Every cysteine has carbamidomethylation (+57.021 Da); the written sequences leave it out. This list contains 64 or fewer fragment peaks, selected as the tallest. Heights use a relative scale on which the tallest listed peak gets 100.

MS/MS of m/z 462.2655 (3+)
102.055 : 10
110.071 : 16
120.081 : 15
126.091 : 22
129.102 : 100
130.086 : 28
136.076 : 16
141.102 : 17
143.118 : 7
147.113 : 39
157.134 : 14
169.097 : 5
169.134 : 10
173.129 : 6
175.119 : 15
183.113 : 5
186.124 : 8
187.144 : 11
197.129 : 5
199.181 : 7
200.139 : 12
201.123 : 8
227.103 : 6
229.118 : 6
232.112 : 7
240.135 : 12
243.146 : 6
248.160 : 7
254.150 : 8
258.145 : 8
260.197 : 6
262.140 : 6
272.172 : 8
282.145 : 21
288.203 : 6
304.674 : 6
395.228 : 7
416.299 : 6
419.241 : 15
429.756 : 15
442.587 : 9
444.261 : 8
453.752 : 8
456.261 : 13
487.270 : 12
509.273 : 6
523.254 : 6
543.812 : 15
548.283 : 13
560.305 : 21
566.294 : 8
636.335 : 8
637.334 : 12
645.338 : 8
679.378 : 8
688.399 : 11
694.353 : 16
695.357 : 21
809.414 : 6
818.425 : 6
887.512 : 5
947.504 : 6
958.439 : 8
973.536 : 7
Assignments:
* 147.11 = y1
* 260.20 = y2
* 560.31 = y5
* 688.40 = y6
* 429.76 = y8++
* 973.54 = y9
* 487.27 = y9++
* 543.81 = y10++
* 129.10 = y1-H2O
* 130.09 = y1-NH3
* 282.15 = b2-NH3
* 395.23 = b3-NH3
* 509.27 = b4-H2O
* 566.29 = b5-H2O
* 679.38 = b6-H2O
* 456.26 = parent-H2O+++
* 102.06 = imm(E)
First choice: [+42.0106]-QKLDGLKNEGLK
Est. probability: 0.99
Modifications: acetylation on the N-terminus
Chemical formula: C60H105N17O20
Precursor mass error: +1.8 ppm
Share of listed intensity explained: 42%
Bonds covered: 7 of 11
Order not fixed by the main ion series: Q1-K2, G5-L6, N8-G10

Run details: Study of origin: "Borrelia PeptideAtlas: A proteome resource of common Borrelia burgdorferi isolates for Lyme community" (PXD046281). The sample derives from Borreliella burgdorferi. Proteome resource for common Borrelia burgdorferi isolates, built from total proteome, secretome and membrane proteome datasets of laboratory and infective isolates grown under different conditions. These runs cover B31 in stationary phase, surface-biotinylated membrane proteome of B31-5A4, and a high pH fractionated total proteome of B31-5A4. Recorded for this sample: run type: fraction series; strain: B31-5A4; extract: total proteome, high pH reversed-phase fractionation; fraction: fraction 2.